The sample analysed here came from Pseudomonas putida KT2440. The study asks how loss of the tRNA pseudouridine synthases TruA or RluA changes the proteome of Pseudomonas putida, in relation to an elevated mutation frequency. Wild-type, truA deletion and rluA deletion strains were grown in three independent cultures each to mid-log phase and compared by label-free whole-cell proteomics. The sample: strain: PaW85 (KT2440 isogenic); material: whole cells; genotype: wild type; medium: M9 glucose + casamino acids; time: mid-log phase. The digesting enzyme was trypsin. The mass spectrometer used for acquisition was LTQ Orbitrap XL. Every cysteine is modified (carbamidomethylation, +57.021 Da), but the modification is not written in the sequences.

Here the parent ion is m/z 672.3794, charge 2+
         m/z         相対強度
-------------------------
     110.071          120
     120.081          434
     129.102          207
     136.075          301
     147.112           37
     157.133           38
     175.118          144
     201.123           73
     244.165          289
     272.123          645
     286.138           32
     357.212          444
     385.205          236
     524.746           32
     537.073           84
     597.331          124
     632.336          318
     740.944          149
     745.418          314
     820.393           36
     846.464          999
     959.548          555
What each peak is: 846.464 -> y7; 272.123 -> b3; 959.548 -> y8; 357.212 -> a4; 632.336 -> y5; 745.418 -> y6; 385.205 -> b4; 129.102 -> a2; 175.118 -> y1; 286.138 -> int(GDI)
Putative peptide: VGDIITITLNER [99%]
Modified residues: none; Molecular formula: C58H102N16O20; Monoisotopic mass: 1342.7456 Da; Error: -1.0 ppm; Intensity explained: 69%; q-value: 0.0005; Protein's organism: Pseudomonas putida; Observed mass: 1342.744 Da; Order not shown by the fragments: V1-D3, T8-E11